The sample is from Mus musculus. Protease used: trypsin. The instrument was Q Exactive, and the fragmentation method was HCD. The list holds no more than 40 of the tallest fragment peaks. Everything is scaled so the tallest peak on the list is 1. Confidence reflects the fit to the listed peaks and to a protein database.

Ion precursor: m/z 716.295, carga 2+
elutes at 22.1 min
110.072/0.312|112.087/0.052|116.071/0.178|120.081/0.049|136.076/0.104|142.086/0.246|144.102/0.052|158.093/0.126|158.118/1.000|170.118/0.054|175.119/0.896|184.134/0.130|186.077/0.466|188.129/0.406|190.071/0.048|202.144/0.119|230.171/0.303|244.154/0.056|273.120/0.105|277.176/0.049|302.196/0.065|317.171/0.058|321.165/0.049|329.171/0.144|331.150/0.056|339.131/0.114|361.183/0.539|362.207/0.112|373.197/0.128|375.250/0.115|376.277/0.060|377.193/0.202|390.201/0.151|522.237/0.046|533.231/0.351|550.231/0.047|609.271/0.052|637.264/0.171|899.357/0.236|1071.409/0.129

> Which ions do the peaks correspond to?
112.087 (imm R-NH3), 120.081 (imm F), 158.093 (y1-NH3), 175.119 (y1), 230.171 (intact tag), 273.120 (y2-NH3), 361.183 (y3), 362.207 (a1), 390.201 (b1), 522.237 (a2), 533.231 (y5), 550.231 (b2), 609.271 (a3), 637.264 (b3), 899.357 (b5), 1071.409 (b7)

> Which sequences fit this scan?
[TMT6plex]-C[Carbamidomethyl]C[Carbamidomethyl]SFDGDADR - 99%

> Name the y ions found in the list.
y1, y3 and y5.

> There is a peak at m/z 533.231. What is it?
The signal at m/z 533.231 is annotated y5: the last 5 residues (GDADR), charge 1+.

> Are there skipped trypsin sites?
There are none.